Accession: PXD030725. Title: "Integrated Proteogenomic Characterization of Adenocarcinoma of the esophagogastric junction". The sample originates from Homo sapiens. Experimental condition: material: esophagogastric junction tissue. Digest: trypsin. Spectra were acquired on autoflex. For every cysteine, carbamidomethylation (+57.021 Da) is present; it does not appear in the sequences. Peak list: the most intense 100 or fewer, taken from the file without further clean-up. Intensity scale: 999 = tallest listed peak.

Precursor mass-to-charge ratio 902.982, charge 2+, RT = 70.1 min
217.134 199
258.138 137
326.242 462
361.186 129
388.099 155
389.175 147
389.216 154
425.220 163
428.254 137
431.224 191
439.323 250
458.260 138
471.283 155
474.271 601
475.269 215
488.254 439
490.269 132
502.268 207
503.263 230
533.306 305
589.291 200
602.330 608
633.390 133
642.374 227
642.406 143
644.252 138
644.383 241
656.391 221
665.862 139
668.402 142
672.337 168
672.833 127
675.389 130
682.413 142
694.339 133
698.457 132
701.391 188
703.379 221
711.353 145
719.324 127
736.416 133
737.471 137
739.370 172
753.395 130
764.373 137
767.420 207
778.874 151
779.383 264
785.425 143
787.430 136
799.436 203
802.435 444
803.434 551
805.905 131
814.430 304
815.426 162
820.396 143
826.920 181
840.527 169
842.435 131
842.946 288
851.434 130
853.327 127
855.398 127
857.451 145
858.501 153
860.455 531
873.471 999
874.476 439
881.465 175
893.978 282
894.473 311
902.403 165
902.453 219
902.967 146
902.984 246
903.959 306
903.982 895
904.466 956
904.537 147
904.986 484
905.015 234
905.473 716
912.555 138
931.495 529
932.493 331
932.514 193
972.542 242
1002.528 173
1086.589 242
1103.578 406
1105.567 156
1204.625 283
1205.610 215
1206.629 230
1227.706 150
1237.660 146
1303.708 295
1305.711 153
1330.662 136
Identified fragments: a2 (217.134); y4-H2O (428.254); a5 (474.271); b5 (502.268); y6 (642.374); b8-H2O (785.425); b8 (803.434); y8-H2O (842.435); y8 (860.455); p-H2O++ (893.978); p-H2O++ 13C (894.473); p++ (902.984); y9 (931.495); y9 13C (932.493); y10 (1002.528); y11 (1103.578); y12 (1204.625); y13 (1303.708)
Plausible peptides:
- MISGLVTTAASMPVDIAK (80%)
Measured neutral mass: 1803.949 Da